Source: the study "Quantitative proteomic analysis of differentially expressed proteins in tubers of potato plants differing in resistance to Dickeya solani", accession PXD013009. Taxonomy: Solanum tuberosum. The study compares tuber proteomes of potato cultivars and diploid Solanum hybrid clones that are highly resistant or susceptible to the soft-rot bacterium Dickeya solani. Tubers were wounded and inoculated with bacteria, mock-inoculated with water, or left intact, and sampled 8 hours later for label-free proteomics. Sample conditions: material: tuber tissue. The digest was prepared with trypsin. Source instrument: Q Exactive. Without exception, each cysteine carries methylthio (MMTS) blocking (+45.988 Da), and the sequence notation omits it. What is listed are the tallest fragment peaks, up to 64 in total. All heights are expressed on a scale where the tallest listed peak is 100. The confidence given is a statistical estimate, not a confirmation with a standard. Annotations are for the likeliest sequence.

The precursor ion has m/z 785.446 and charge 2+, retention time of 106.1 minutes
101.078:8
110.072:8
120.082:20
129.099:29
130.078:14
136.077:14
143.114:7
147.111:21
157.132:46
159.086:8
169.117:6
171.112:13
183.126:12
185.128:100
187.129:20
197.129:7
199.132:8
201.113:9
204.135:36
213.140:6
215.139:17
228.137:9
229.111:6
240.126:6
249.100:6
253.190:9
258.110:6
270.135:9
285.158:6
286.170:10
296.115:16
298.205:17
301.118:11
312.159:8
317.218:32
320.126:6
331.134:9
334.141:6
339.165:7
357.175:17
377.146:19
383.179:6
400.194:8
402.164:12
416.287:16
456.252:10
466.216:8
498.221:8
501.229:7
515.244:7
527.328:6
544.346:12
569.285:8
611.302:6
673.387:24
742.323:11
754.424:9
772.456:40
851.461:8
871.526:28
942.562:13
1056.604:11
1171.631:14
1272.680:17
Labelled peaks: y1 147.111 | a2 157.132 | int. AV 171.112 | b2 185.128 | int. LT-H2O 197.129 | y2 204.135 | int. LT 215.139 | int. EQ 258.110 | y3 317.218 | int. VEQ-H2O 339.165 | int. VEQ 357.175 | int. TDNA 402.164 | y4 416.287 | y5 544.346 | b6-NH3 611.302 | y6 673.387 | y7 772.456 | y8 871.526 | y9 942.562 | y10 1056.604 | y11 1171.631 | y12 1272.680
Potential peptides:
  IALTDNAVVEQVLGK: secure
Modified residues: none; Chemical formula: C69H120N18O23; Monoisotopic mass: 1568.8774 Da; Intensity explained: 54%; Neutral mass: 1568.877 Da; Residues whose order the peaks leave open: I1-A2